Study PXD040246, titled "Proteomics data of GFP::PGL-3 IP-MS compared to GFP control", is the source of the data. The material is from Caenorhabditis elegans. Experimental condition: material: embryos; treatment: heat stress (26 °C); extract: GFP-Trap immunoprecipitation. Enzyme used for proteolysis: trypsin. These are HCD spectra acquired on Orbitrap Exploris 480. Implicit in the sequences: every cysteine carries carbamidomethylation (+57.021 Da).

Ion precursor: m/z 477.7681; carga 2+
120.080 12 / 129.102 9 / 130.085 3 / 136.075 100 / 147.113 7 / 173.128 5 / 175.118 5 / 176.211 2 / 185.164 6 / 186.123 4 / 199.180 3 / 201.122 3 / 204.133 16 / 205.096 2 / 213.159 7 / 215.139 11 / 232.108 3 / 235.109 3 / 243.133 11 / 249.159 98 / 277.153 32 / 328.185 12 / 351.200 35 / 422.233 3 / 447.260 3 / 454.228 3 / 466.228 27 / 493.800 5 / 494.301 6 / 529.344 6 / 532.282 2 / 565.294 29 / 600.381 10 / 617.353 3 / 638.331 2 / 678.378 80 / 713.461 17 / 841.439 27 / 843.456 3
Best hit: LYLVDFGK (prob. 0.99)
Mass error: -0.6 ppm; Organism: Caenorhabditis elegans; Neutral mass: 953.522 Da
Annotated peaks: 147.113 = y1, 204.133 = y2, 351.200 = y3, 466.228 = y4, 565.294 = y5, 678.378 = y6, 841.439 = y7, 277.153 = b2, 129.102 = y1-18, 130.085 = y1-17, 186.123 = y2-18, 249.159 = a2, 185.164 = internal-LV-28, 205.096 = internal-FG, 213.159 = internal-LV, 328.185 = internal-LVD, 120.080 = immonium F, 136.075 = immonium Y